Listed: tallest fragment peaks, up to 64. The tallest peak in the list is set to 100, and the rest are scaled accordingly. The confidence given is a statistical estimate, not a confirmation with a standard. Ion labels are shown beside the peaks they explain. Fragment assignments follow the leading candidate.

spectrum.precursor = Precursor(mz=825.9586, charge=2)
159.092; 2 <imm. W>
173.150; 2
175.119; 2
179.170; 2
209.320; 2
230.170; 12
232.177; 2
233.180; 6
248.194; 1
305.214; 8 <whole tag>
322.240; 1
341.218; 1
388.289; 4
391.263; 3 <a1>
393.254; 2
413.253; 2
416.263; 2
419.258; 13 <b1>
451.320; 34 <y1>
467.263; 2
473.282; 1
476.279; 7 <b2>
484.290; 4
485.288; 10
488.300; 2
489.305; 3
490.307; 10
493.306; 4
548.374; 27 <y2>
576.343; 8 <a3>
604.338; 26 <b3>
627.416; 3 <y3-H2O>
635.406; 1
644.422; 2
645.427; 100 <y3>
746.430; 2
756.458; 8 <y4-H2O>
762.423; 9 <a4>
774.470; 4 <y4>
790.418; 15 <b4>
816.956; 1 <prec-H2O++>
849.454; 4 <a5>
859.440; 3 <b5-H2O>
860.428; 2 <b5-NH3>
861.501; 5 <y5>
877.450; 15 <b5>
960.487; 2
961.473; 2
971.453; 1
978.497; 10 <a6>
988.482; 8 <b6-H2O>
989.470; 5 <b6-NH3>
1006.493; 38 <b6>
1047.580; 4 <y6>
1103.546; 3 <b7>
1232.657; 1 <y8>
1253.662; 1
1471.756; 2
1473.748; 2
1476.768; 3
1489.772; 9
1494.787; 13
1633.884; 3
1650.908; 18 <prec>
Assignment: (tmtpro)-NGQWSEPPK(tmtpro)
Confidence: 0.99
Chemical formula: C62[13C]14H117N15[15N]4O21 | Precursor error: +0.2 ppm | Matched intensity: 76% | Measured neutral mass: 1649.903 Da

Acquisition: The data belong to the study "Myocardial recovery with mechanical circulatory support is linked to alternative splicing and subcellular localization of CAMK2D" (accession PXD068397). Derived from Homo sapiens. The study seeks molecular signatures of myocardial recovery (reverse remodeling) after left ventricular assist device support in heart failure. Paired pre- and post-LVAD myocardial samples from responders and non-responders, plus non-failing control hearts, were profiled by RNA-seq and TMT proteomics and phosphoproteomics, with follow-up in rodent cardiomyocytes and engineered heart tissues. The digesting enzyme was trypsin. Mass spectrometer used: Q Exactive HF-X. Note that fragments of known charge are reported as if singly charged.